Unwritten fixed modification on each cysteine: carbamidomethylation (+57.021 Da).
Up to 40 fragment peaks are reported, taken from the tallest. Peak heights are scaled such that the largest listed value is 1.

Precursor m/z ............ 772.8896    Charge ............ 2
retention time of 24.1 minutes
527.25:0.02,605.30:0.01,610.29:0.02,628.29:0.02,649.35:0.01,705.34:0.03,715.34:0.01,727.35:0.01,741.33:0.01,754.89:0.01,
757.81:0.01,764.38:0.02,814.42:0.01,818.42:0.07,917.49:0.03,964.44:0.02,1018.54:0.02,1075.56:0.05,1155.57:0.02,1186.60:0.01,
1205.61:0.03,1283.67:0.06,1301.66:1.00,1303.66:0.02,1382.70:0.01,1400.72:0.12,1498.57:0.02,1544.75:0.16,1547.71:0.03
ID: GSVPEGTVLTNVEDK - confident
Modifications: none
Formula: C65H109N17O26
Theoretical neutral mass: 1543.7730 Da
Precursor mass error: -5.4 ppm
Matched intensity: 79%
Bonds covered: 8 of 14
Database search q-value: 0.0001
Residues the ladder does not order: G1-S2, P4-E5, T10-E13, D14-K15
Assigned peaks:
* 705.34 = y6
* 818.42 = y7
* 917.49 = y8
* 1018.54 = y9
* 1075.56 = y10
* 1301.66 = y12
* 1400.72 = y13
* 527.25 = b6
* 628.29 = b7
* 727.35 = b8
* 1283.67 = b13
* 1186.60 = y11-H2O
* 1382.70 = y13-H2O
* 610.29 = b7-H2O
* 764.38 = p-NH3^2

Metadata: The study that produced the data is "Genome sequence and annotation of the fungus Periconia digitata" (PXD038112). The origin of the sample is Periconia digitata. Experimental condition: strain: Y3 (CNCM I-4278); material: mycelium. Proteolytic enzyme: trypsin. Acquisition was done on timsTOF Pro.